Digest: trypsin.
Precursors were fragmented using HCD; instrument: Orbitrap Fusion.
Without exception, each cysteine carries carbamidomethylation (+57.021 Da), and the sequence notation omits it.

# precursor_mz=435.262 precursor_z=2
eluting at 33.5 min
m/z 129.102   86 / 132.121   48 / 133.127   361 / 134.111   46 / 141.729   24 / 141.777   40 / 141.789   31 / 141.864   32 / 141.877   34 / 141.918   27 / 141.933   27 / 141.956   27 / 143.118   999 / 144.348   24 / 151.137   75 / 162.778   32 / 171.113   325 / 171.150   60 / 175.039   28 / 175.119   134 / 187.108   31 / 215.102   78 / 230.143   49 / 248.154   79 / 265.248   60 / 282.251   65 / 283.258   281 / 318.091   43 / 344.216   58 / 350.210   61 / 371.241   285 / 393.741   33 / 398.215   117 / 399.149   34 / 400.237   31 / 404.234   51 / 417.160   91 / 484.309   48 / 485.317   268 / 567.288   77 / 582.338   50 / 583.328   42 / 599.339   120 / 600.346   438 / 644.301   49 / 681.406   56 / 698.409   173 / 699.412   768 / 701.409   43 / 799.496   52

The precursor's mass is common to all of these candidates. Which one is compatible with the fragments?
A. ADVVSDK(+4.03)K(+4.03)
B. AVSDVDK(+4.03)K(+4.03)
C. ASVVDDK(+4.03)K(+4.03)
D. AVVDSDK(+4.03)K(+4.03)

D, AVVDSDK(+4.03)K(+4.03). The b and y ions that match come to 3 for A, 5 for B, 2 for C and 7 for D.

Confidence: confident, 99%
Peaks accounted for: 151.137: y1, 283.258: y2, 485.317: y4, 600.346: y5, 699.412: y6, 350.210: y6^2, 171.113: b2, 133.127: y1-H2O, 134.111: y1-NH3, 265.248: y2-H2O, 582.338: y5-H2O, 681.406: y6-H2O, 143.118: a2, 187.108: int. VD-CO, 215.102: int. VD, 248.154: int. DK(+4.03), 318.091: int. DSD, 417.160: int. VDSD